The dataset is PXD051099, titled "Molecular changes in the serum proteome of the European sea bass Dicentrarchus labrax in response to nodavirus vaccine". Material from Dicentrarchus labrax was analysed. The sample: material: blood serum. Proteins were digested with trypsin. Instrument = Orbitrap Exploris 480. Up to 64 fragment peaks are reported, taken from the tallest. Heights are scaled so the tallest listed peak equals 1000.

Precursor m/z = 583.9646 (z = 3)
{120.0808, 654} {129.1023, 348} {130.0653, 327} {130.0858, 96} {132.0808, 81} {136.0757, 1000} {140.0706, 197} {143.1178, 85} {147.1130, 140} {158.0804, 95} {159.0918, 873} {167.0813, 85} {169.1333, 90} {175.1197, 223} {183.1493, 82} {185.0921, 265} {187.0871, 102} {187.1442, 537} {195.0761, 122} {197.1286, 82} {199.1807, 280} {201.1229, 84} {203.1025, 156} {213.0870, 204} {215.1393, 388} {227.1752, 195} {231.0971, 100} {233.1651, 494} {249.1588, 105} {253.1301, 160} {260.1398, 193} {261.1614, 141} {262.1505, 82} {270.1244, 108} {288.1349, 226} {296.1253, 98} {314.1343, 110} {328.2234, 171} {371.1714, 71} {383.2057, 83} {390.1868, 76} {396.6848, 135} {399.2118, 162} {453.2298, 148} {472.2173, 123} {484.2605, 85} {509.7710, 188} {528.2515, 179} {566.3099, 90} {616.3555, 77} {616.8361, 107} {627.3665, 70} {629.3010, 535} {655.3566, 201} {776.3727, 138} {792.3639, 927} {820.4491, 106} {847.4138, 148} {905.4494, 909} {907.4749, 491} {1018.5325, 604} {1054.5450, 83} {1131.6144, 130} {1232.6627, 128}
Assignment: ETTWTIILYTEHSR
Confidence in the match: 99%
Mods: none; Formula: C79H120N20O25; Precursor error: -0.8 ppm; Share of listed intensity explained: 62%; Bonds covered: 11 of 13; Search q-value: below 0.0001; From protein: Complement component 6, duplicate 2 (LOC127370008, A0A8C4NZE6); Position in protein: 503-516; Taxon: Dicentrarchus labrax; Precursor neutral mass: 1748.872 Da
Peaks accounted for: 136.0757: immonium Y, 159.0918: immonium W, 175.1197: y1, 187.1442: TI-CO internal, 197.1286: TI-H2O internal, 199.1807: II-CO internal, 203.1025: a2, 213.0870: b2-H2O, 215.1393: TI internal, 227.1752: II internal, 231.0971: b2, 260.1398: TW-CO internal, 262.1505: y2, 270.1244: TW-H2O internal, 288.1349: TW internal, 314.1343: b3-H2O, 328.2234: TII internal, 396.6848: y6²⁺, 399.2118: y3, 453.2298: y7²⁺, 509.7710: y8²⁺, 528.2515: y4, 566.3099: y9²⁺, 616.8361: y10²⁺, 629.3010: y5, 792.3639: y6, 905.4494: y7, 1018.5325: y8, 1131.6144: y9, 1232.6627: y10